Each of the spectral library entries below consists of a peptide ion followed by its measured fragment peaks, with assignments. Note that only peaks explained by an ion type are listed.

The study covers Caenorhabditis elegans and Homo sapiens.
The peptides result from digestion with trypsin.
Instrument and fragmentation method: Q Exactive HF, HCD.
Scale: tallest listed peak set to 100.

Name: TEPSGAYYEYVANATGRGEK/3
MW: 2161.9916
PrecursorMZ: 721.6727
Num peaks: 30
157.097 17 PS-CO internal
159.077 8 TG internal
185.092 27 PS internal
203.103 100 a2
224.103 10 PSG-H2O internal
231.097 43 b2
242.113 20 PSG internal
285.156 14 VAN internal
293.113 11 YE internal
313.150 30 PSGA internal
448.219 18 YVAN internal
452.236 9 y9 2+
476.214 20 PSGAY internal
546.299 15 y5
639.278 16 PSGAYY internal
647.348 21 y6
718.392 17 y7
729.357 12 y13 2+
810.887 12 y14 2+
832.429 33 y8
874.918 19 y16 2+
886.443 11 y9-NH3
903.466 67 y9
918.438 28 y17 2+
966.962 28 y18 2+
1002.537 28 y10
1165.599 24 y11
1294.641 23 y12
1457.697 21 y13
1620.779 9 y14
Assignment confidence: 99%

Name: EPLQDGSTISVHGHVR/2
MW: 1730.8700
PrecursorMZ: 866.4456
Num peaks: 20
175.118 100 y1
199.109 23 a2
227.101 22 b2
242.150 47 LQ internal
244.094 29 QD internal
322.180 21 b3-H2O
339.203 31 PLQ internal
411.243 20 y3
468.267 54 y4
575.303 25 y11 2+
605.330 51 y5
696.848 22 y13 2+
704.394 31 y6
791.424 84 y7
857.427 64 p-H2O 2+
904.519 26 y8
1005.555 26 y9
1149.605 67 y11
1264.650 87 y12
1392.692 31 y13
Assignment confidence: 99%